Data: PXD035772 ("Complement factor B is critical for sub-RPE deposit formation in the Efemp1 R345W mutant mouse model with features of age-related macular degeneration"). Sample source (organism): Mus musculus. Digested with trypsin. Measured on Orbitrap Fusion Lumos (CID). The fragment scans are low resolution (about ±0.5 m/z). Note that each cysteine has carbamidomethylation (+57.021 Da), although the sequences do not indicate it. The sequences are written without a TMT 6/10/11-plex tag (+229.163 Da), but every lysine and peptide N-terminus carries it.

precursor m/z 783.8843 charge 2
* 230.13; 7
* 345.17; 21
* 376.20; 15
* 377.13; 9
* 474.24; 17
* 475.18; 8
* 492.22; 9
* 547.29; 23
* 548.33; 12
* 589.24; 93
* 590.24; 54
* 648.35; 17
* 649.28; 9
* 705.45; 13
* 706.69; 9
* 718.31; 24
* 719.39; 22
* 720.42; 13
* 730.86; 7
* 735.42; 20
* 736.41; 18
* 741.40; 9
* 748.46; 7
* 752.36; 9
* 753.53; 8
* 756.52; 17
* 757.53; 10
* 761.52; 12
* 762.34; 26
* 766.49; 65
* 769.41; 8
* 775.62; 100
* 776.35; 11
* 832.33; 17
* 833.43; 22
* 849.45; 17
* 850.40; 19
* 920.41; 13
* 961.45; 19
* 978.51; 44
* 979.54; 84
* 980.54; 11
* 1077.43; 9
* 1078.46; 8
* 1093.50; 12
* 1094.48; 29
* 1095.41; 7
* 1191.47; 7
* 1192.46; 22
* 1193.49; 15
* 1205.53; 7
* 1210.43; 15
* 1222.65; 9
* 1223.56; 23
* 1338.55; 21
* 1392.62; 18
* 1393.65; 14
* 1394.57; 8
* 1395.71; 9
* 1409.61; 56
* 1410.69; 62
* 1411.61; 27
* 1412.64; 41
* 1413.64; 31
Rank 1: DEDENSTGNK, probability 0.99
Modified residues: only the fixed ones; Formula: C57[13C]8H105N15[15N]2O27; Share of listed intensity explained: 28%; Protein's organism: Mus musculus; Measured neutral mass: 1565.754 Da; Stretches of unproven order: none
Assignments: b(1)+ (345.17) | y(1)+ (376.20) | b(2)+ (474.24) | y(3)+ (547.29) | b(3)+ (589.24) | y(4)+ (648.35) | y(4)+ M+1 (649.28) | b(4)+ (718.31) | y(5)+ (735.42) | b(5)+ (832.33) | y(6)+ (849.45) | y(7)-NH3+ (961.45) | y(7)+ (978.51) | b(8)+ (1077.43) | b(8)+ M+1 (1078.46) | y(8)+ (1093.50) | b(9)+ (1191.47) | y(9)-NH3+ (1205.53) | y(9)+ (1222.65)